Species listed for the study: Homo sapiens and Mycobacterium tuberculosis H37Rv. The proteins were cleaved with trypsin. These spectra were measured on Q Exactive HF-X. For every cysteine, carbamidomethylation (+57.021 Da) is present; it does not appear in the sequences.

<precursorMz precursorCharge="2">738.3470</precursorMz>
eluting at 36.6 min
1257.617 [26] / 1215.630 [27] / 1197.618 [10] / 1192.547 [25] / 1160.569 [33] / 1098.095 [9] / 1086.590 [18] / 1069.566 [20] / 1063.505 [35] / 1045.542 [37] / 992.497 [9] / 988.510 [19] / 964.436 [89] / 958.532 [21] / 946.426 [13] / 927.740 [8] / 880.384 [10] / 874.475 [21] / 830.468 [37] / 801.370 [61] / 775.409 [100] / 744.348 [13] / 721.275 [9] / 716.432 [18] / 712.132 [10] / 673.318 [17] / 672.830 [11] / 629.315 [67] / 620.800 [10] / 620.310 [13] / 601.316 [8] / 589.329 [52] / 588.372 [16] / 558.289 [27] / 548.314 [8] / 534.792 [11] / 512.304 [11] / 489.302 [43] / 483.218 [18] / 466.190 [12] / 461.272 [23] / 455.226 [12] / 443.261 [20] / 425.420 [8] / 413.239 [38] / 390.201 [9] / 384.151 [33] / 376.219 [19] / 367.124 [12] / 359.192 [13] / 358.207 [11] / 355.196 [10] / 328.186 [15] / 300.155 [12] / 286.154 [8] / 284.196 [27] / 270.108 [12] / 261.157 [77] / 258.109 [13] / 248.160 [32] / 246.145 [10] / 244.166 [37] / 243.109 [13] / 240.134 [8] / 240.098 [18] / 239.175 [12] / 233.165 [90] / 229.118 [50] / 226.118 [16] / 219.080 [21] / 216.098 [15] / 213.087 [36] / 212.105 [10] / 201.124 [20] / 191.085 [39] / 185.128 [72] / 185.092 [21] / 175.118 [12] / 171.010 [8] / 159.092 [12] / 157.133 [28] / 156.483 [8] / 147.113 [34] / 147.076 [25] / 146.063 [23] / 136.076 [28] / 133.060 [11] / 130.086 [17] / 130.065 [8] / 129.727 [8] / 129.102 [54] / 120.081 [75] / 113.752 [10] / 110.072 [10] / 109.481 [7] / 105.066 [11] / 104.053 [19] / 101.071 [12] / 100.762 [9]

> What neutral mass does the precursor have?
In daltons, 1474.679, from (m/z − 1.00728) × 2.

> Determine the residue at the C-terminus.
Lysine [K].

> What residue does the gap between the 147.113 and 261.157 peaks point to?
Here the gap is 114.044, a match for asparagine (N) with its residue mass of 114.043.

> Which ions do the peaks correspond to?
775.409	y7
261.157	y2
629.315	y12(2+)
129.102	y1-H2O
589.329	y6
191.085	a2
1045.542	y10
147.113	y1
1160.569	y11
384.151	PDGN internal
1257.617	y12
461.272	y4
874.475	y8
219.080	b2
443.261	y4-H2O
104.053	M immonium
483.218	PDGNV internal
130.086	y1-NH3
620.310	y12-H2O(2+)
159.092	W immonium
270.108	PDG internal
672.830	y13(2+)
620.800	y12-NH3(2+)

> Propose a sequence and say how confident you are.
MSPDGNVWGATVNK
Confidence in the match: 90%
Further peaks fit a co-eluting peptide: ALVEVYGADDAQPK (2+), giving b2 185.128, y2 244.166, b3 284.196, b4 413.239, b5 512.304, y5 558.289, y6 673.318, y7 744.348, y8 801.370, y9 964.436, y10 1063.505, y11 1192.547